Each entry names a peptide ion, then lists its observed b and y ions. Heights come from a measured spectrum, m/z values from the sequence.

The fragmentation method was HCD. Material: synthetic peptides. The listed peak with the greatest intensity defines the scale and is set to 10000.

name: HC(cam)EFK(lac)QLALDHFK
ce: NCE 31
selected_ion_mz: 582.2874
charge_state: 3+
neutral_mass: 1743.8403
mz_array: [147.113, 216.124, 287.608, 294.181, 365.698, 422.240, 427.139, 431.240, 451.695, 543.755, 546.267, 659.351, 724.383, 730.388, 774.324, 843.472, 971.531, 1086.504, 1171.647]
intensity_array: [2976, 164, 132, 2231, 1042, 490, 63, 3328, 225, 136, 2303, 5796, 182, 10000, 183, 4570, 1483, 59, 347]
ann: ["y1", "y3++", "b4++", "y2", "y6++", "y7++", "b3", "y3", "b6++", "b8++", "y4", "y5", "y11++", "y6", "b5", "y7", "y8", "b8", "y9"]

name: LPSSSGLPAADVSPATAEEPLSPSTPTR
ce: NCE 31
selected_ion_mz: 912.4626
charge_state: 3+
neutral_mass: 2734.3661
mz_array: [175.119, 211.144, 276.167, 298.176, 329.680, 373.219, 472.240, 474.267, 478.264, 529.262, 561.299, 642.346, 658.352, 728.868, 745.384, 777.394, 810.436, 870.444, 881.473, 955.521, 996.500, 1047.521, 1084.563, 1095.568, 1132.574, 1182.600, 1213.606, 1284.643, 1311.648, 1350.690, 1385.691, 1451.738, 1553.781, 1640.813, 1780.860]
intensity_array: [1801, 1151, 282, 2239, 229, 2108, 413, 413, 3049, 1576, 481, 3735, 6528, 38, 3672, 544, 878, 139, 1604, 10000, 2454, 172, 1892, 1306, 59, 2184, 1768, 705, 149, 243, 279, 90, 1337, 396, 282]
ann: ["y1", "b2", "y2", "b3", "y6++", "y3", "b5", "y4", "y9++", "b6", "y5", "b7", "y6", "y14++", "y7", "y15++", "b9", "y17++", "b10", "y9", "b11", "y21++", "y10", "b12", "y23++", "b13", "y11", "y12", "y27++", "b15", "y13", "b16", "y15", "y16", "b19"]

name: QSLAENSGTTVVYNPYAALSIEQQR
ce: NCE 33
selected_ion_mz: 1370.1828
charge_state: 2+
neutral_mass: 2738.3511
mz_array: [175.119, 329.182, 560.279, 673.363, 760.395, 873.479, 944.516, 1015.553, 1275.669, 1389.712, 1552.775, 1651.844, 1750.912, 1851.960]
intensity_array: [2742, 1372, 1852, 1333, 3196, 1801, 3638, 1813, 10000, 4854, 4351, 3540, 1626, 1531]
ann: ["y1", "b3", "y4", "y5", "y6", "y7", "y8", "y9", "y11", "y12", "y13", "y14", "y15", "y16"]

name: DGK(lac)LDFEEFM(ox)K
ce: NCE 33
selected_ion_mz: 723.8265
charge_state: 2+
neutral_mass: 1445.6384
mz_array: [147.113, 173.056, 294.148, 373.172, 441.217, 486.256, 570.259, 699.302, 846.370, 961.397, 1074.481]
intensity_array: [1466, 382, 1516, 10000, 1437, 249, 720, 806, 1348, 2798, 2278]
ann: ["y1", "b2", "y2", "b3", "y3", "b4", "y4", "y5", "y6", "y7", "y8"]

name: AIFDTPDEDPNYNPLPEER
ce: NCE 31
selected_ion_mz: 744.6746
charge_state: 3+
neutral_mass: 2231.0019
mz_array: [175.119, 185.128, 265.632, 304.162, 322.174, 332.197, 370.701, 447.224, 530.257, 548.271, 614.801, 643.341, 645.324, 672.315, 740.394, 794.350, 842.876, 854.437, 889.394, 1004.421, 1017.500, 1131.543, 1215.516, 1228.596, 1343.623, 1378.580, 1472.665]
intensity_array: [1968, 3501, 722, 2620, 491, 707, 847, 843, 7217, 1277, 124, 1385, 617, 442, 10000, 53, 1033, 3044, 327, 679, 888, 266, 548, 1088, 36, 315, 81]
ann: ["y1", "b2", "y4++", "y2", "y5++", "b3", "y6++", "b4", "y4", "b5", "y10++", "y5", "b6", "y11++", "y6", "y13++", "y14++", "y7", "b8", "b9", "y8", "y9", "b11", "y10", "y11", "b12", "y12"]

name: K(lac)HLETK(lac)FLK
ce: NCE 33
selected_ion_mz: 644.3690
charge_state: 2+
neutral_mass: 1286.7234
mz_array: [147.113, 260.197, 338.182, 407.265, 441.240, 451.266, 514.774, 544.311, 580.309, 607.381, 681.357, 708.429, 837.472, 881.473, 950.556, 1028.541, 1087.615, 1141.625]
intensity_array: [2942, 1721, 10000, 1589, 625, 2147, 231, 5332, 851, 514, 1081, 1294, 2852, 2306, 8203, 2240, 875, 499]
ann: ["y1", "y2", "b2", "y3", "b6++", "b3", "b7++", "y8++", "b4", "y4", "b5", "y5", "y6", "b6", "y7", "b7", "y8", "b8"]

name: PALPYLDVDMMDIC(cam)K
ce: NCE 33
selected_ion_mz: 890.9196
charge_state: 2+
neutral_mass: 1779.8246
mz_array: [147.113, 169.097, 282.181, 307.143, 379.234, 420.228, 535.254, 542.297, 620.275, 655.381, 666.295, 750.333, 770.408, 797.335, 806.875, 912.362, 984.504, 1011.431, 1126.458, 1239.542, 1361.612, 1402.605, 1499.658, 1612.742]
intensity_array: [524, 10000, 2437, 2314, 287, 970, 767, 505, 109, 195, 909, 792, 186, 1348, 208, 1586, 193, 1284, 2499, 1860, 144, 1202, 5063, 173]
ann: ["y1", "b2", "b3", "y2", "b4", "y3", "y4", "b5", "y10++", "b6", "y5", "y12++", "b7", "y6", "y13++", "y7", "b9", "y8", "y9", "y10", "b12", "y11", "y12", "y13"]

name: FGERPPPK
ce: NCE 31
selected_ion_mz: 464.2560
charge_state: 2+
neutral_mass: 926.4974
mz_array: [147.113, 205.097, 244.166, 245.624, 294.150, 297.690, 334.140, 341.218, 342.677, 362.211, 390.722, 391.203, 438.271, 490.241, 594.372, 684.346, 723.415, 780.436]
intensity_array: [5474, 4185, 3750, 256, 10000, 339, 958, 2764, 9028, 1011, 1555, 2861, 2556, 5391, 1747, 1547, 1625, 4719]
ann: ["y1", "b2", "y2", "b4++", "b5++", "y5++", "b3", "y3", "b6++", "y6++", "y7++", "b7++", "y4", "b4", "y5", "b6", "y6", "y7"]

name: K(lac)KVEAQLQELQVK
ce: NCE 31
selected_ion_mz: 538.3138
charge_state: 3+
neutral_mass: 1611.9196
mz_array: [147.113, 244.166, 246.181, 279.168, 314.687, 329.218, 372.716, 374.240, 378.716, 428.287, 429.258, 435.258, 487.324, 528.806, 557.329, 563.809, 616.366, 620.351, 628.366, 684.380, 733.914, 744.425, 756.425, 857.509, 869.509, 985.568, 997.568, 1126.610]
intensity_array: [5010, 119, 1990, 1815, 2698, 391, 414, 2224, 2202, 4539, 352, 936, 4380, 159, 8062, 258, 7935, 913, 8804, 199, 222, 6904, 10000, 2939, 1597, 517, 632, 73]
ann: ["y1", "y4++", "y2", "b4++", "b5++", "b2", "y6++", "y3", "b6++", "b3", "y7++", "b7++", "y4", "y9++", "b4", "b9++", "y5", "b10++", "b5", "b11++", "b12++", "y6", "b6", "y7", "b7", "y8", "b8", "b9"]

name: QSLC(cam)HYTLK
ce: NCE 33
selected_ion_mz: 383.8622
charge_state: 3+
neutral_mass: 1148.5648
mz_array: [147.113, 216.098, 260.197, 331.187, 361.245, 411.202, 524.308, 661.367, 821.397]
intensity_array: [10000, 403, 2476, 562, 2174, 2159, 3225, 1434, 1995]
ann: ["y1", "b2", "y2", "y5++", "y3", "y6++", "y4", "y5", "y6"]